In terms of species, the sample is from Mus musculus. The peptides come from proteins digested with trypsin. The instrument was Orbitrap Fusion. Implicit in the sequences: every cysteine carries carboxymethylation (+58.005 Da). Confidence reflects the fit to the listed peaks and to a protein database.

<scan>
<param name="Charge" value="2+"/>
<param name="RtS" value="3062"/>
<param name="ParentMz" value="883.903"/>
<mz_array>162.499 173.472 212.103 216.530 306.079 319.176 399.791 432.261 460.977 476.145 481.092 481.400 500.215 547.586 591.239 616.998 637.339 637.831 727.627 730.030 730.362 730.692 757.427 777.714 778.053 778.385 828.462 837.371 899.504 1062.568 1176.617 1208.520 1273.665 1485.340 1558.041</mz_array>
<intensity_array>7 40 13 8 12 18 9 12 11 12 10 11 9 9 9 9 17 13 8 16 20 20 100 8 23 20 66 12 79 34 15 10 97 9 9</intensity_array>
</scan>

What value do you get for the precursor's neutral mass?
A neutral mass of 1765.791 Da follows from (m/z − 1.00728) × 2.

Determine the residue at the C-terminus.
Residue: arginine (R).

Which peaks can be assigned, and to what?
319.176 → y(3) +SGR
432.261 → y(4) +I
757.427 → y(7) +PEV
828.462 → y(8) +A
899.504 → y(9) +A
1062.568 → y(10) +Y
1176.617 → y(11) +N
1273.665 → y(12) +P
637.339 → y(12)^2+
476.145 → b(5)-18
212.103 → int(PN)
306.079 → int(SCG)

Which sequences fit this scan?
TSCGSPNYAAPEVISGR (confident, 99%)

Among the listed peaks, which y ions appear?
y3, y4, y7, y8, y9, y10, y11 and y12.

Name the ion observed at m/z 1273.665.
m/z 1273.665 is due to y(12), that is, the last 12 residues (PNYAAPEVISGR), charge 1+.

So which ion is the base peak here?
Identity of m/z 757.427: y(7) - the last 7 residues (PEVISGR), charge 1+.

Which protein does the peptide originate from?
5'-AMP-activated protein kinase catalytic subunit alpha-2 (Prkaa2, Q8BRK8), residues 172 to 188; number of other genes with the same peptide: 2.